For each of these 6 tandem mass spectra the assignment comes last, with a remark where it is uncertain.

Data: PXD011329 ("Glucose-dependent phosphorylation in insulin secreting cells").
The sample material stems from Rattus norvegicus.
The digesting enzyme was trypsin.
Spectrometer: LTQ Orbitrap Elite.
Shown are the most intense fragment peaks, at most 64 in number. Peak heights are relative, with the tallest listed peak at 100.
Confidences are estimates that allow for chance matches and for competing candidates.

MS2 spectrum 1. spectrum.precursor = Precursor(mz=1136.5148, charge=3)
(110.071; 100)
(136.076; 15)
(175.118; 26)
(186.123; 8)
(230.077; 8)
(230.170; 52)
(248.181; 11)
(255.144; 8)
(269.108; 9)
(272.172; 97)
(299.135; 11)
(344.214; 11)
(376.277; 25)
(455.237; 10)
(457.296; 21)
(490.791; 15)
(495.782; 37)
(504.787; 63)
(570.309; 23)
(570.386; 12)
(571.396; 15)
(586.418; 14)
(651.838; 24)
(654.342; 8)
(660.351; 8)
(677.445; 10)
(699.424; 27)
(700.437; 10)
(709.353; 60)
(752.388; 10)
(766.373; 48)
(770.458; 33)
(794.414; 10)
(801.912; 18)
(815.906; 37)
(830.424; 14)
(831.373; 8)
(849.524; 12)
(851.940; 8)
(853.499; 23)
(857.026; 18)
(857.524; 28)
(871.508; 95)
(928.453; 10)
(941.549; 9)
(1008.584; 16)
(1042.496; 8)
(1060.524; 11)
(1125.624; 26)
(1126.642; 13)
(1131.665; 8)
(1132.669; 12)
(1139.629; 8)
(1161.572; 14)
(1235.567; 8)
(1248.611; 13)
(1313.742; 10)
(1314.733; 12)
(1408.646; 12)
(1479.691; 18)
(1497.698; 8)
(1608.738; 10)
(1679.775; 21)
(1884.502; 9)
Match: [TMT6plex]-NIIEATHMYDNVAEAC[Carbamidomethyl]STTEEVFNS[Phospho]PR (near certain, 99%)
Error: +5.2 ppm
Bonds covered: 14 of 26
Observed mass: 3406.523 Da
Explained peaks:
(110.071; 100) immonium H
(136.076; 15) immonium Y
(175.118; 26) y1
(186.123; 8) n/a
(230.077; 8) internal DN
(230.170; 52) whole tag
(248.181; 11) n/a
(255.144; 8) y2-NH3
(269.108; 9) internal HM
(272.172; 97) y2
(299.135; 11) n/a
(344.214; 11) b1
(376.277; 25) n/a
(455.237; 10) y4-H3PO4
(457.296; 21) b2
(490.791; 15) n/a
(495.782; 37) b7-H2O^2+
(504.787; 63) b7^2+
(570.309; 23) b8^2+
(570.386; 12) b3
(571.396; 15) n/a
(586.418; 14) n/a
(651.838; 24) b9^2+
(654.342; 8) n/a
(660.351; 8) n/a
(677.445; 10) n/a
(699.424; 27) b4
(700.437; 10) n/a
(709.353; 60) b10^2+
(752.388; 10) n/a
(766.373; 48) b11^2+
(770.458; 33) b5
(794.414; 10) n/a
(801.912; 18) n/a
(815.906; 37) b12^2+
(830.424; 14) y7-H3PO4
(831.373; 8) n/a
(849.524; 12) n/a
(851.940; 8) n/a
(853.499; 23) b6-H2O
(857.026; 18) n/a
(857.524; 28) n/a
(871.508; 95) b6
(928.453; 10) n/a
(941.549; 9) n/a
(1008.584; 16) n/a
(1042.496; 8) n/a
(1060.524; 11) n/a
(1125.624; 26) n/a
(1126.642; 13) n/a
(1131.665; 8) n/a
(1132.669; 12) n/a
(1139.629; 8) n/a
(1161.572; 14) n/a
(1235.567; 8) n/a
(1248.611; 13) n/a
(1313.742; 10) n/a
(1314.733; 12) n/a
(1408.646; 12) n/a
(1479.691; 18) n/a
(1497.698; 8) n/a
(1608.738; 10) n/a
(1679.775; 21) n/a
(1884.502; 9) n/a

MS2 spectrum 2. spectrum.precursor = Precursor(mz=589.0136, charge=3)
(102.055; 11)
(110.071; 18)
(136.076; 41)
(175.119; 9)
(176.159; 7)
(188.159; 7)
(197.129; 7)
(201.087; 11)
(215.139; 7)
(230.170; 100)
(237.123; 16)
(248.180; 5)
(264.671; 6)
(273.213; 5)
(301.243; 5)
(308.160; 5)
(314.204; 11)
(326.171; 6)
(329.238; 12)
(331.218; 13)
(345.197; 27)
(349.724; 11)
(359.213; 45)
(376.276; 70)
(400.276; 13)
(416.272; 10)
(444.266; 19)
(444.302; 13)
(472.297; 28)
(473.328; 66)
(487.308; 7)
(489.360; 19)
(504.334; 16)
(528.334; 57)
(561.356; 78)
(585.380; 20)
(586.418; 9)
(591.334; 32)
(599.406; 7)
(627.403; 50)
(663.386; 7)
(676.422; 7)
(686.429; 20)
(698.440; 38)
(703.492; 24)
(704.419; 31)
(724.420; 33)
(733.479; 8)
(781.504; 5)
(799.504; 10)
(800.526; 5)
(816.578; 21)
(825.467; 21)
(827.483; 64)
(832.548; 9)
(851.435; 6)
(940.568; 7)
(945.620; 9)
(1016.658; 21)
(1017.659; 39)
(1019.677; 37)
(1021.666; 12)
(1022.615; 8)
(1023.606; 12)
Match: [TMT6plex]-VAQVAEITYGQK[TMT6plex] (near certain, 99%)
Error: +0.1 ppm
Bonds covered: 11 of 11
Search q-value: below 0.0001
Protein's organism: Rattus norvegicus
Observed mass: 1764.019 Da
Explained peaks:
(102.055; 11) immonium E
(110.071; 18) n/a
(136.076; 41) immonium Y
(175.119; 9) n/a
(176.159; 7) n/a
(188.159; 7) n/a
(197.129; 7) n/a
(201.087; 11) n/a
(215.139; 7) n/a
(230.170; 100) whole tag
(237.123; 16) n/a
(248.180; 5) n/a
(264.671; 6) n/a
(273.213; 5) n/a
(301.243; 5) a1
(308.160; 5) n/a
(314.204; 11) n/a
(326.171; 6) n/a
(329.238; 12) b1
(331.218; 13) n/a
(345.197; 27) n/a
(349.724; 11) n/a
(359.213; 45) n/a
(376.276; 70) y1
(400.276; 13) b2
(416.272; 10) n/a
(444.266; 19) n/a
(444.302; 13) n/a
(472.297; 28) n/a
(473.328; 66) n/a
(487.308; 7) y2-NH3
(489.360; 19) n/a
(504.334; 16) y2
(528.334; 57) b3
(561.356; 78) y3
(585.380; 20) n/a
(586.418; 9) n/a
(591.334; 32) n/a
(599.406; 7) a4
(627.403; 50) b4
(663.386; 7) n/a
(676.422; 7) n/a
(686.429; 20) n/a
(698.440; 38) b5
(703.492; 24) n/a
(704.419; 31) n/a
(724.420; 33) y4
(733.479; 8) n/a
(781.504; 5) n/a
(799.504; 10) n/a
(800.526; 5) n/a
(816.578; 21) n/a
(825.467; 21) y5
(827.483; 64) b6
(832.548; 9) n/a
(851.435; 6) n/a
(940.568; 7) b7
(945.620; 9) n/a
(1016.658; 21) n/a
(1017.659; 39) n/a
(1019.677; 37) n/a
(1021.666; 12) n/a
(1022.615; 8) n/a
(1023.606; 12) b8-H2O

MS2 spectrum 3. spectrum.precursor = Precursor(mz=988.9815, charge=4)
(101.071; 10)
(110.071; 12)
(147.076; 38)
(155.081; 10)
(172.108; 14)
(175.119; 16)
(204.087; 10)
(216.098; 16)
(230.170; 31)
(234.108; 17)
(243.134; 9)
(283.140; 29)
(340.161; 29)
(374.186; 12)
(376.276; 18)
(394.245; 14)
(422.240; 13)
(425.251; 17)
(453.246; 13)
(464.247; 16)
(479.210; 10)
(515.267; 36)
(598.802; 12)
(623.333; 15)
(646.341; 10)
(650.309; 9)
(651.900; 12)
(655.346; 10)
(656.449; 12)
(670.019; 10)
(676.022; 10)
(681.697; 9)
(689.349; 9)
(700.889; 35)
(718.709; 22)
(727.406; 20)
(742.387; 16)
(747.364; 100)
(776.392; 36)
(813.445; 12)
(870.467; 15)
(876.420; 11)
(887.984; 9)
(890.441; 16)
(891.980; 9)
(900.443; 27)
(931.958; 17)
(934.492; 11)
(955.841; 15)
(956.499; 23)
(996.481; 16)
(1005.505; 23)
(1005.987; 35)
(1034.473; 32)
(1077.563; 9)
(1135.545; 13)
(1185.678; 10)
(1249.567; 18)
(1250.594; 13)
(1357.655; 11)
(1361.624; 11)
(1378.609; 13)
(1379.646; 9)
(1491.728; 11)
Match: [TMT6plex]-SES[Phospho]PK[TMT6plex]ELQNPMTEPGQGILENTGTEPGETSTR (likely, 75%); [TMT6plex]-S[Phospho]ESPK[TMT6plex]ELQNPMTEPGQGILENTGTEPGETSTR (long shot, 25%)
Protein's organism: Rattus norvegicus
Observed mass: 3951.897 Da
Explained peaks (best match):
(101.071; 10) immonium Q
(110.071; 12) n/a
(147.076; 38) n/a
(155.081; 10) internal PG
(172.108; 14) n/a
(175.119; 16) y1
(204.087; 10) n/a
(216.098; 16) internal NT
(230.170; 31) whole tag
(234.108; 17) n/a
(243.134; 9) internal EL
(283.140; 29) internal PGQ
(340.161; 29) internal QNP
(374.186; 12) y7^2+
(376.276; 18) n/a
(394.245; 14) n/a
(422.240; 13) n/a
(425.251; 17) n/a
(453.246; 13) internal LQNP
(464.247; 16) y4
(479.210; 10) n/a
(515.267; 36) b3-H3PO4
(598.802; 12) b6^2+
(623.333; 15) n/a
(646.341; 10) b7-H2O^2+
(650.309; 9) y6
(651.900; 12) n/a
(655.346; 10) b7^2+
(656.449; 12) n/a
(670.019; 10) n/a
(676.022; 10) n/a
(681.697; 9) n/a
(689.349; 9) n/a
(700.889; 35) n/a
(718.709; 22) n/a
(727.406; 20) b9-H3PO4^2+
(742.387; 16) n/a
(747.364; 100) y7
(776.392; 36) b9^2+
(813.445; 12) n/a
(870.467; 15) n/a
(876.420; 11) n/a
(887.984; 9) n/a
(890.441; 16) b11^2+
(891.980; 9) b12-H3PO4^2+
(900.443; 27) n/a
(931.958; 17) b12-H2O^2+
(934.492; 11) n/a
(955.841; 15) n/a
(956.499; 23) b13-H3PO4^2+
(996.481; 16) b13-H2O^2+
(1005.505; 23) n/a
(1005.987; 35) n/a
(1034.473; 32) y10
(1077.563; 9) n/a
(1135.545; 13) n/a
(1185.678; 10) n/a
(1249.567; 18) y12
(1250.594; 13) n/a
(1357.655; 11) n/a
(1361.624; 11) n/a
(1378.609; 13) y13
(1379.646; 9) n/a
(1491.728; 11) n/a

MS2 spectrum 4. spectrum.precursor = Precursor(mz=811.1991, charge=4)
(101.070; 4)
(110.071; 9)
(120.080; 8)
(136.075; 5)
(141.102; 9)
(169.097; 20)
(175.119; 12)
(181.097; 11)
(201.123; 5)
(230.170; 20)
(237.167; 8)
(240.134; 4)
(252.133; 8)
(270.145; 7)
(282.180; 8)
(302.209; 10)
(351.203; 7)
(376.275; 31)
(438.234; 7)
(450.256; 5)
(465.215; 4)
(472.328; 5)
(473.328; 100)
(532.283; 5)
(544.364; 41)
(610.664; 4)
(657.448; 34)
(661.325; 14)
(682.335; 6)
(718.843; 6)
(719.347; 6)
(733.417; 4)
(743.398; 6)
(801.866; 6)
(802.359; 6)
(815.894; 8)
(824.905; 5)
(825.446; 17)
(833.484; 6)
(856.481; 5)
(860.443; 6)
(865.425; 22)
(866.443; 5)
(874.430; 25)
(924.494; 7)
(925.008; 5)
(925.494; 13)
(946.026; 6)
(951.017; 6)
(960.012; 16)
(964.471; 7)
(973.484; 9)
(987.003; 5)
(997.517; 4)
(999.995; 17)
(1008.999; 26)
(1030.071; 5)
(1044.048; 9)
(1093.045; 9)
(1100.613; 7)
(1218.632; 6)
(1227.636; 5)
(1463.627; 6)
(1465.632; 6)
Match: [TMT6plex]-QEAGQIS[Phospho]PSRPTSVPTAPALSSIIAPK[TMT6plex] (very likely, 90%)
Error: +4.6 ppm
Bonds covered: 9 of 26
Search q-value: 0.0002
Observed mass: 3240.767 Da
Explained peaks:
(101.070; 4) immonium Q
(110.071; 9) n/a
(120.080; 8) n/a
(136.075; 5) n/a
(141.102; 9) internal AP-CO
(169.097; 20) internal AP
(175.119; 12) n/a
(181.097; 11) n/a
(201.123; 5) internal LS
(230.170; 20) whole tag
(237.167; 8) y2^2+
(240.134; 4) internal APA
(252.133; 8) internal PTA-H2O
(270.145; 7) internal PTA
(282.180; 8) internal PAL
(302.209; 10) n/a
(351.203; 7) n/a
(376.275; 31) y1
(438.234; 7) internal PTAPA
(450.256; 5) n/a
(465.215; 4) n/a
(472.328; 5) n/a
(473.328; 100) y2
(532.283; 5) n/a
(544.364; 41) y3
(610.664; 4) n/a
(657.448; 34) y4
(661.325; 14) n/a
(682.335; 6) b10^2+
(718.843; 6) n/a
(719.347; 6) n/a
(733.417; 4) n/a
(743.398; 6) n/a
(801.866; 6) n/a
(802.359; 6) n/a
(815.894; 8) b13-H2O^2+
(824.905; 5) n/a
(825.446; 17) b14-H3PO4^2+
(833.484; 6) n/a
(856.481; 5) n/a
(860.443; 6) n/a
(865.425; 22) b14-H2O^2+
(866.443; 5) n/a
(874.430; 25) b14^2+
(924.494; 7) b16-H3PO4^2+
(925.008; 5) n/a
(925.494; 13) b7-H3PO4
(946.026; 6) n/a
(951.017; 6) n/a
(960.012; 16) b17-H3PO4^2+
(964.471; 7) b16-H2O^2+
(973.484; 9) b16^2+
(987.003; 5) n/a
(997.517; 4) n/a
(999.995; 17) b17-H2O^2+
(1008.999; 26) b17^2+
(1030.071; 5) n/a
(1044.048; 9) b19-H3PO4^2+
(1093.045; 9) b19^2+
(1100.613; 7) n/a
(1218.632; 6) n/a
(1227.636; 5) n/a
(1463.627; 6) n/a
(1465.632; 6) n/a

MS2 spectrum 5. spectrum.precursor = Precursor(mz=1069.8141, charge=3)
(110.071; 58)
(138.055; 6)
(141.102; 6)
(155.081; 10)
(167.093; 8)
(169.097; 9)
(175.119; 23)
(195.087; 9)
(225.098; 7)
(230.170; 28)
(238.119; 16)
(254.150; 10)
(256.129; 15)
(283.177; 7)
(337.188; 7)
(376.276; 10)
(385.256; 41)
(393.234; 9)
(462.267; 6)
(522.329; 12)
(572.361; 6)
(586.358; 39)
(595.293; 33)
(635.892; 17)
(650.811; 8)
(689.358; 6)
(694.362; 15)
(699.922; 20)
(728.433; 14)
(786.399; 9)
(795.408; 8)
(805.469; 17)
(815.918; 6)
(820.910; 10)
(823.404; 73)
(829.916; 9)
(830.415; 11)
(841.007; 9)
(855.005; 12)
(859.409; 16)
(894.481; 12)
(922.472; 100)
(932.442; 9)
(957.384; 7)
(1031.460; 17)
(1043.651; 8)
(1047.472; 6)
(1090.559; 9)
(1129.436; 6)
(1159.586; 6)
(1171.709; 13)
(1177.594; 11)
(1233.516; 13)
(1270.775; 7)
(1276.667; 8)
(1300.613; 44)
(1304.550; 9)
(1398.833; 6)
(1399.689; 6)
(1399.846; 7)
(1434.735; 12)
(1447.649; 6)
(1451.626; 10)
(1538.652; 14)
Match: [TMT6plex]-YSDVEVPASVTGHSFASDGDSGTC[Carbamidomethyl]S[Phospho]PLR (likely, 80%); [TMT6plex]-YSDVEVPASVTGHSFASDGDS[Phospho]GTC[Carbamidomethyl]SPLR (long shot, 10%); [TMT6plex]-YSDVEVPASVTGHSFASDGDSGT[Phospho]C[Carbamidomethyl]SPLR (long shot, 5%)
Protein's organism: Rattus norvegicus
Observed mass: 3206.420 Da
Explained peaks (best match):
(110.071; 58) immonium H
(138.055; 6) n/a
(141.102; 6) internal PA-CO
(155.081; 10) n/a
(167.093; 8) internal GH-CO
(169.097; 9) internal PA
(175.119; 23) y1
(195.087; 9) internal GH
(225.098; 7) internal HS
(230.170; 28) whole tag
(238.119; 16) internal PAS-H2O
(254.150; 10) n/a
(256.129; 15) internal PAS
(283.177; 7) n/a
(337.188; 7) n/a
(376.276; 10) n/a
(385.256; 41) y3
(393.234; 9) b1
(462.267; 6) n/a
(522.329; 12) n/a
(572.361; 6) n/a
(586.358; 39) n/a
(595.293; 33) b3
(635.892; 17) n/a
(650.811; 8) n/a
(689.358; 6) n/a
(694.362; 15) b4
(699.922; 20) n/a
(728.433; 14) n/a
(786.399; 9) b13^2+
(795.408; 8) a5
(805.469; 17) n/a
(815.918; 6) n/a
(820.910; 10) b14-H2O^2+
(823.404; 73) b5
(829.916; 9) b14^2+
(830.415; 11) b14^2+ M+1
(841.007; 9) n/a
(855.005; 12) n/a
(859.409; 16) y8-H3PO4
(894.481; 12) a6
(922.472; 100) b6
(932.442; 9) n/a
(957.384; 7) y8
(1031.460; 17) y10-H3PO4
(1043.651; 8) n/a
(1047.472; 6) n/a
(1090.559; 9) b8
(1129.436; 6) y10
(1159.586; 6) b9-H2O
(1171.709; 13) n/a
(1177.594; 11) b9
(1233.516; 13) y12-H3PO4
(1270.775; 7) n/a
(1276.667; 8) b10
(1300.613; 44) n/a
(1304.550; 9) y13-H3PO4
(1398.833; 6) n/a
(1399.689; 6) n/a
(1399.846; 7) n/a
(1434.735; 12) b12
(1447.649; 6) n/a
(1451.626; 10) y14-H3PO4
(1538.652; 14) y15-H3PO4

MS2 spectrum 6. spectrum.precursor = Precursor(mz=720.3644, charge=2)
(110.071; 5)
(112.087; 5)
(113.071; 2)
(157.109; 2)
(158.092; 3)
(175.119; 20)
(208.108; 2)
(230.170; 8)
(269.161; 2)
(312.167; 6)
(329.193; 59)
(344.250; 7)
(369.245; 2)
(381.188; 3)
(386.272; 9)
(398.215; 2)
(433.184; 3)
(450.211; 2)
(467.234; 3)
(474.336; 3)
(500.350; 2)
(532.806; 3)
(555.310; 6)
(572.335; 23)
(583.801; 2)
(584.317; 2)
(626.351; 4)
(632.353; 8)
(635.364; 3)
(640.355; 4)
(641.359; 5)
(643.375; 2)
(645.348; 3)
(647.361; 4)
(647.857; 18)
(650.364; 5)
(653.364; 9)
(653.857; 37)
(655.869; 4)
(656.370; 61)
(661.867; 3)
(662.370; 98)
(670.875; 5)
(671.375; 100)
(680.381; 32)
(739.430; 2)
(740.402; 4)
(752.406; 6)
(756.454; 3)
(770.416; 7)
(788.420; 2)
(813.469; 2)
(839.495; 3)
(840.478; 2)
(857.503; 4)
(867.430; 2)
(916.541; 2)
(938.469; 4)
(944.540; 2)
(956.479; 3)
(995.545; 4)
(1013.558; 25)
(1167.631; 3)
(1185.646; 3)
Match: [TMT6plex]-RADALTSS[Phospho]PGR (near certain, 99%)
Error: +0.7 ppm
Bonds covered: 8 of 10
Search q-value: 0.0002
Observed mass: 1438.714 Da
Explained peaks:
(110.071; 5) n/a
(112.087; 5) immonium R-NH3
(113.071; 2) n/a
(157.109; 2) y1-H2O
(158.092; 3) y1-NH3
(175.119; 20) y1
(208.108; 2) n/a
(230.170; 8) whole tag
(269.161; 2) n/a
(312.167; 6) y3-NH3
(329.193; 59) y3
(344.250; 7) n/a
(369.245; 2) n/a
(381.188; 3) n/a
(386.272; 9) b1
(398.215; 2) y4-H3PO4
(433.184; 3) n/a
(450.211; 2) n/a
(467.234; 3) n/a
(474.336; 3) n/a
(500.350; 2) n/a
(532.806; 3) n/a
(555.310; 6) b3-NH3
(572.335; 23) b3
(583.801; 2) n/a
(584.317; 2) b10-H3PO4^2+
(626.351; 4) b4-NH3
(632.353; 8) n/a
(635.364; 3) n/a
(640.355; 4) n/a
(641.359; 5) n/a
(643.375; 2) b4
(645.348; 3) n/a
(647.361; 4) n/a
(647.857; 18) n/a
(650.364; 5) n/a
(653.364; 9) n/a
(653.857; 37) n/a
(655.869; 4) n/a
(656.370; 61) n/a
(661.867; 3) n/a
(662.370; 98) n/a
(670.875; 5) n/a
(671.375; 100) precursor-H3PO4^2+
(680.381; 32) n/a
(739.430; 2) b5-NH3
(740.402; 4) n/a
(752.406; 6) n/a
(756.454; 3) b5
(770.416; 7) y8-H3PO4
(788.420; 2) n/a
(813.469; 2) n/a
(839.495; 3) b6-H2O
(840.478; 2) b6-NH3
(857.503; 4) b6
(867.430; 2) n/a
(916.541; 2) a7
(938.469; 4) n/a
(944.540; 2) b7
(956.479; 3) y10-H3PO4
(995.545; 4) n/a
(1013.558; 25) b8-H3PO4
(1167.631; 3) b10-H3PO4
(1185.646; 3) n/a